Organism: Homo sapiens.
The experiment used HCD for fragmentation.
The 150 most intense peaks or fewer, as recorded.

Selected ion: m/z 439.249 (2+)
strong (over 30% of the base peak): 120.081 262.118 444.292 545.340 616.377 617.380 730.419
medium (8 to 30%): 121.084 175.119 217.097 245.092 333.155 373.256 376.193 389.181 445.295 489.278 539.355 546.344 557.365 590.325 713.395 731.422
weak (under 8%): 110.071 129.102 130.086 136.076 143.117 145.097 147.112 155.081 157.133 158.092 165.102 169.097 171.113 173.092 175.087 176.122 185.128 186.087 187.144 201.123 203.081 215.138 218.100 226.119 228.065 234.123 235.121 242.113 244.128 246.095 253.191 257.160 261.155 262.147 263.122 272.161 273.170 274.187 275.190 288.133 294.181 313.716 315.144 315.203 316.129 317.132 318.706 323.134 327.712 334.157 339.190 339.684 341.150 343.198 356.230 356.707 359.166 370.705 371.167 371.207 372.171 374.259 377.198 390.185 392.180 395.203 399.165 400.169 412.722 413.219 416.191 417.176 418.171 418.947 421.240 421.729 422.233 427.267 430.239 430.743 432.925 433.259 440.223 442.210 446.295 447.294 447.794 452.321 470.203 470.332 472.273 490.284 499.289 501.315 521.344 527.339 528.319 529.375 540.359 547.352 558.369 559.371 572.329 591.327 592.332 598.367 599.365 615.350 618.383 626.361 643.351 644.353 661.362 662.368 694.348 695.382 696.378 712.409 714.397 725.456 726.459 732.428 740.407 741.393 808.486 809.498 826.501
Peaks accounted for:
120.081,imm F
616.377,y(6)
444.292,y(4)
545.340,y(5)
262.118,b(2)
730.419,y(7)
617.380,y(6)+i
245.092,b(2)-NH3
175.119,y(1)
546.344,y(5)+i
731.422,y(7)+i
373.256,y(3)
445.295,y(4)+i
713.395,y(7)-NH3
333.155,b(3)
121.084,imm F+i
234.123,a(2)
263.122,b(2)+i
274.187,y(2)
598.367,y(6)-H2O
257.160,y(2)-NH3
618.383,y(6)+2i
714.397,y(7)-NH3+i
158.092,y(1)-NH3
316.129,b(3)-NH3
417.176,b(4)-NH3
374.259,y(3)+i
246.095,b(2)-NH3+i
599.365,y(6)-H2O+i
712.409,y(7)-H2O
226.119,ATA-H2O internal
173.092,AT internal
186.087,NA internal
145.097,AT-CO internal
343.198,ATAV internal
356.707,y(7)-H2O²⁺
732.428,y(7)+2i
356.230,y(3)-NH3
155.081,AT-H2O internal
547.352,y(5)+2i
427.267,y(4)-NH3
334.157,b(3)+i
446.295,y(4)+2i
430.239,precursor-H2O²⁺
244.128,ATA internal
171.113,AV internal
315.144,b(3)-H2O
275.190,y(2)+i
528.319,y(5)-NH3
176.122,y(1)+i
272.161,TAV internal
416.191,b(4)-H2O
317.132,b(3)-NH3+i
143.117,AV-CO internal
273.170,y(5)²⁺
Candidates: {"FNATAVVR": "very strong, 99%"}
PTMs: none
Backbone bonds with an ion: 7 of 7
Order taken from the database: none